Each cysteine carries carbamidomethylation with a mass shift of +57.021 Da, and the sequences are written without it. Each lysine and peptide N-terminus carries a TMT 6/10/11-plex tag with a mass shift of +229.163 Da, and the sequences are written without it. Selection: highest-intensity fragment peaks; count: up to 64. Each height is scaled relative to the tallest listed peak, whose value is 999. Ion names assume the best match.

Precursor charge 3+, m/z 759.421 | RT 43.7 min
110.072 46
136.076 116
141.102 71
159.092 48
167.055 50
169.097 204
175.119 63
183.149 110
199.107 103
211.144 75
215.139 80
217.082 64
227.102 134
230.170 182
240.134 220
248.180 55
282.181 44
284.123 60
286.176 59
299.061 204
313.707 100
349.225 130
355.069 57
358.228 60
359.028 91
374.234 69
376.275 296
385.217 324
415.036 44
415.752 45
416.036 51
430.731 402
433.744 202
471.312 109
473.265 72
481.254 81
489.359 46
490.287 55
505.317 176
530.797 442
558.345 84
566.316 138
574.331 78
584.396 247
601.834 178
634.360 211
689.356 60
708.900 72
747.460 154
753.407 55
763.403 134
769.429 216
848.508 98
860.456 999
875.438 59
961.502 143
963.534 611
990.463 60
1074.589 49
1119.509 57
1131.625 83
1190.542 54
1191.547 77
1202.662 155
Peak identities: {"376.275": "y1", "505.317": "y2", "634.360": "y3", "763.403": "y4", "860.456": "y5", "430.731": "y5²⁺", "961.502": "y6", "481.254": "y6²⁺", "1074.589": "y7", "358.228": "b1", "471.312": "b2", "584.396": "b3", "747.460": "b4", "848.508": "b5", "963.534": "b6", "1131.625": "b8", "1202.662": "b9", "753.407": "prec-H2O³⁺", "141.102": "int PA-CO", "169.097": "int PA", "199.107": "int TP", "215.139": "int LT", "217.082": "int TD", "227.102": "int PE", "240.134": "int PAA", "284.123": "int DPA", "286.176": "int ALT", "136.076": "imm. Y", "230.170": "whole tag"}
Top hit: QILYTDPAALTPEEEK
Confidence: 99%
Modified residues: only the fixed ones
Elemental formula: C97[13C]8H168N20[15N]2O33
Monoisotopic mass: 2275.2353 Da
Explained intensity: 60%
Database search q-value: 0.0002

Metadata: The sample is from Oceanidesulfovibrio marinus. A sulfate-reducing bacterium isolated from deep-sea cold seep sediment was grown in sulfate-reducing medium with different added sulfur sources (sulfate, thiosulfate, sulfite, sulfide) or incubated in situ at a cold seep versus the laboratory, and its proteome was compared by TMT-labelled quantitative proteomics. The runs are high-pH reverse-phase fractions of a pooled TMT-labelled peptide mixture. The sample: run type: fraction series; strain: CS1; material: cells. Protease: trypsin. Data were collected with HCD fragmentation on Q Exactive Plus.